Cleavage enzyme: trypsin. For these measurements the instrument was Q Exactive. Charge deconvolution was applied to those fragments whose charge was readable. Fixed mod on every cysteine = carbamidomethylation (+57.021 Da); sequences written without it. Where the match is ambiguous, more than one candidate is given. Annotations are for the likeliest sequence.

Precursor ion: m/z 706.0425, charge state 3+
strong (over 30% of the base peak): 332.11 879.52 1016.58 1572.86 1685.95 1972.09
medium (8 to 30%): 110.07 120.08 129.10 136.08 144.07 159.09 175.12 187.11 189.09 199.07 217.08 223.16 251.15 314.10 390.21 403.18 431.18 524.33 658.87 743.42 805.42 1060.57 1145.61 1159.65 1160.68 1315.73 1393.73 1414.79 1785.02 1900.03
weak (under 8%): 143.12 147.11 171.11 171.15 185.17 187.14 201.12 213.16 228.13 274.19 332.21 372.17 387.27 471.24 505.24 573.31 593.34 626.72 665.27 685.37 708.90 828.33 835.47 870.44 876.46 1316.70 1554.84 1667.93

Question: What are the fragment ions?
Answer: Imm-H at 110.07 | internal AV-CO at 143.12 | internal AV at 171.11 | y1 at 175.12 | internal VL-CO at 185.17 | a2 at 189.09 | b2-H2O at 199.07 | internal LS at 201.12 | internal VL at 213.16 | b2 at 217.08 | internal HI-CO at 223.16 | internal AVG at 228.13 | internal HI at 251.15 | y2 at 274.19 | b3-H2O at 314.10 | b3 at 332.11 | y3 at 387.27 | a4 at 403.18 | b4 at 431.18 | y4 at 524.33 | y10^2+ at 573.31 | y14^2+ at 743.42 | y8 at 879.52 | y9 at 1016.58 | y10 at 1145.61 | y12 at 1315.73 | y13 at 1414.79 | y15-H2O at 1554.84 | y15 at 1572.86 | y16-H2O at 1667.93 | y16 at 1685.95 | y17 at 1785.02 | y18 at 1900.03

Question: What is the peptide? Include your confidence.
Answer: DTDVLSAVGLEHGQAVHIVR, 99%